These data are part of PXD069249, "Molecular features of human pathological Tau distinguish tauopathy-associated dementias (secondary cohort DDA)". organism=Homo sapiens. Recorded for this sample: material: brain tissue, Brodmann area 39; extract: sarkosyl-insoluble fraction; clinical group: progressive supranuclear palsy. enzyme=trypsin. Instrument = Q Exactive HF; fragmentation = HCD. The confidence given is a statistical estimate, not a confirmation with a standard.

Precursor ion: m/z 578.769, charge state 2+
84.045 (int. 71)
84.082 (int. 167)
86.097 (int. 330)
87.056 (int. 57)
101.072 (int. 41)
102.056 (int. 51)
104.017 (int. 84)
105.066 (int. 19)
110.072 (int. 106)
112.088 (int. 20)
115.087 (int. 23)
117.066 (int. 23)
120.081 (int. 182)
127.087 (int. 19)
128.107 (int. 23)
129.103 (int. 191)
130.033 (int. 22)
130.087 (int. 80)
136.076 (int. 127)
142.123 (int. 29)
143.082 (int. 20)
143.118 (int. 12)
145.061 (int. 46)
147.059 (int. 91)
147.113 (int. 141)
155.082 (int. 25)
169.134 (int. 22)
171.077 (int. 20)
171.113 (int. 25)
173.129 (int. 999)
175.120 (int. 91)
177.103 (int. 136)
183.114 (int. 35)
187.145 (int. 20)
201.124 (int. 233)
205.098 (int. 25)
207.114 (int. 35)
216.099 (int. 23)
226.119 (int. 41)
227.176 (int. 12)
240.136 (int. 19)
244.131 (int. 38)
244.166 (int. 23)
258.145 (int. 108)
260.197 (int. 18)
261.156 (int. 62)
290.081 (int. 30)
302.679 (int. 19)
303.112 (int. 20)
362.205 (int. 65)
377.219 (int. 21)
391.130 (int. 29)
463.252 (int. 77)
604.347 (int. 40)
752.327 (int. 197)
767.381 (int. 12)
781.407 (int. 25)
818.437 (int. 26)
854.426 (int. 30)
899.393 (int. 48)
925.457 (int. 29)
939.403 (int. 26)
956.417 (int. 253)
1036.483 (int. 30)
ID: SLGFC[+71.0371]DTTNK - confident
Modifications: propionamide on C5; Chemical formula: C48H77N13O18S; Monoisotopic mass: 1155.5230 Da; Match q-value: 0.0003; Observed mass: 1155.523 Da; Residues the ladder does not order: S1-L2, C5-D6
Peak annotations:
mz,ion
147.11,y1
261.16,y2
362.21,y3
463.25,y4
752.33,y6
899.39,y7
956.42,y8
201.12,b2
258.15,b3
129.10,y1-H2O
130.09,y1-NH3
244.13,y2-NH3
183.11,b2-H2O
240.14,b3-H2O
173.13,a2
143.12,int. LG-CO
171.11,int. LG
177.10,int. GF-CO
205.10,int. GF
216.10,int. TN
290.08,int. C[+71.0371]D
391.13,int. C[+71.0371]DT
84.08,K-NH3 immonium
86.10,L/I immonium
87.06,N immonium
120.08,F immonium